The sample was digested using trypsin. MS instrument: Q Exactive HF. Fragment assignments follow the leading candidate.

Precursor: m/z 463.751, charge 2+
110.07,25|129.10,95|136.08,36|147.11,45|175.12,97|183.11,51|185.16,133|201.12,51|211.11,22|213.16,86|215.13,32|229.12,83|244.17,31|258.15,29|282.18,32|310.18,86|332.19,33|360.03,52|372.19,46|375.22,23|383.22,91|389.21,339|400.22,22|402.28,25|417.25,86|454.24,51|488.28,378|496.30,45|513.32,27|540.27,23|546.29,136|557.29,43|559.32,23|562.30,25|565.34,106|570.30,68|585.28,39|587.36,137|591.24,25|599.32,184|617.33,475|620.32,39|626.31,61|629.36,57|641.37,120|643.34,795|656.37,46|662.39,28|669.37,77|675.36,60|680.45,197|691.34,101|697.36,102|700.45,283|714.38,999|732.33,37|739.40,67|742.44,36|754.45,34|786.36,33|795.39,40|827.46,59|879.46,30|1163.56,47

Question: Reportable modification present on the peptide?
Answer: Yes, namely cyclisation to pyroglutamate on the N-terminus.

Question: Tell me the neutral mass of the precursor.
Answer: 925.487 Da; that is (m/z − 1.00728) times 2.

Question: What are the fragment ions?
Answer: 147.11 = y1; 332.19 = y3; 389.21 = y4; 488.28 = y5; 617.33 = y6; 211.11 = b2; 310.18 = b3; 129.10 = y1-H2O; 258.15 = y2-NH3; 372.19 = y4-NH3; 599.32 = y6-H2O; 183.11 = a2; 282.18 = a3

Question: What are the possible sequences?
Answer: [Gln->pyro-Glu]-QVVEVGGQK (firm)

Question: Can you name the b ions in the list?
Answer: b2 and b3.

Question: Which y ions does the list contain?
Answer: y1, y3, y4, y5 and y6.

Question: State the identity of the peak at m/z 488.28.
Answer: mz=488.28; ion=y5; description=the last 5 residues (VGGQK), charge 1+